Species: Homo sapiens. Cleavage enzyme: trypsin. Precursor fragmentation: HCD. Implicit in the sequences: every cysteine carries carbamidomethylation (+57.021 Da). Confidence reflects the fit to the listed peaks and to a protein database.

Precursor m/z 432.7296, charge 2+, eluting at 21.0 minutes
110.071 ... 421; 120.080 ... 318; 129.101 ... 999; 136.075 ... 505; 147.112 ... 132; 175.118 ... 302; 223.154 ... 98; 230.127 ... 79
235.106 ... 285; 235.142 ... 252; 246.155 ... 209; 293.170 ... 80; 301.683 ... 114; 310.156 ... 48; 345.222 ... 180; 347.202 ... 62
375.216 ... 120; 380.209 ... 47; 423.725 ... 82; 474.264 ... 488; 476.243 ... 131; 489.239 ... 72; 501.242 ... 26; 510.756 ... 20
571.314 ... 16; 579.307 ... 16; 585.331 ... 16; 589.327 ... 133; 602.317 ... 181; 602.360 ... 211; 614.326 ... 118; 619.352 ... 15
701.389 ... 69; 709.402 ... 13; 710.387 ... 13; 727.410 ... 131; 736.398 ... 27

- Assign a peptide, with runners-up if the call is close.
  QFIETAR
ID confidence: 0.98
Not ruled out: none close

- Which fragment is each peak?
  * 120.080 = F immonium
* 175.118 = y1
* 246.155 = y2
* 347.202 = y3
* 423.725 = precursor-H2O++
* 476.243 = y4
* 571.314 = y5-H2O
* 589.327 = y5
* 736.398 = y6

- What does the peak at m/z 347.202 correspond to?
  m/z 347.202, ion y3, the last 3 residues (TAR), charge 1+.